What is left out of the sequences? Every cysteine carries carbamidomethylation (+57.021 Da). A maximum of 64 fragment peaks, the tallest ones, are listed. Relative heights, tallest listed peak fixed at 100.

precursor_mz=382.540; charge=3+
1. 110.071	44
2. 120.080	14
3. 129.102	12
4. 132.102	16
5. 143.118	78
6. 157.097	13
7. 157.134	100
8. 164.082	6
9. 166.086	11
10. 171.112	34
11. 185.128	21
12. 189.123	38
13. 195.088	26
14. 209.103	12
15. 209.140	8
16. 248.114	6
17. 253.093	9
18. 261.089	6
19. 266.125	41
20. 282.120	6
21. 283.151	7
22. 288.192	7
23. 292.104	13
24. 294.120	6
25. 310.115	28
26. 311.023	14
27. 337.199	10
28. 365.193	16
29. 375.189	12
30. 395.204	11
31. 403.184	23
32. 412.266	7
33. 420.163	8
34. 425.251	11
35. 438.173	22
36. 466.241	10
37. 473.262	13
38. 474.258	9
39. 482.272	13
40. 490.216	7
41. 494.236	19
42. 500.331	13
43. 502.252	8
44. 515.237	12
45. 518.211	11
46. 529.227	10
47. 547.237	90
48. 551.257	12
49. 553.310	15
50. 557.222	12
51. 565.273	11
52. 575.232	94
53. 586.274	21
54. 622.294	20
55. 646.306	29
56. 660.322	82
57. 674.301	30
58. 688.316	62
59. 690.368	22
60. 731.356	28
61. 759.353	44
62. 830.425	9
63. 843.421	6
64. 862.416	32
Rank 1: VAIGDHAGHVGL, almost certain
Elemental formula: C50H80N16O15; Backbone bonds with an ion: 9 of 11; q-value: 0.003; Protein: Small ribosomal subunit protein uS5 (rps-2, P51403); Location: 124-135; Species: Caenorhabditis elegans; Order not shown by the fragments: V1-A2, G4-D5
Labelled peaks: 110.071: imm. H, 132.102: y(1), 143.118: a(2), 171.112: b(2), 189.123: y(2), 266.125: int. HAG, 288.192: y(3), 310.115: int. GDH, 365.193: int. AGHV, 403.184: int. HAGH, 425.251: y(4), 482.272: y(5), 553.310: y(6), 690.368: y(7), 862.416: y(9)

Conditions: Origin (species): Caenorhabditis elegans. Sample details: strain: syp-4::ha(ie29); gfp::cosa-1(meIs8); genotype: HA-tagged SYP-4, GFP-tagged COSA-1; material: meiotic nuclei from germline; time: young adult (48 hours after L1); medium: peptone-enriched nematode growth medium with E. coli OP50; treatment: bait: anti-HA antibody (SYP-4::HA); extract: anti-HA immunoprecipitation, in-gel digestion. Enzyme used for proteolysis: chymotrypsin.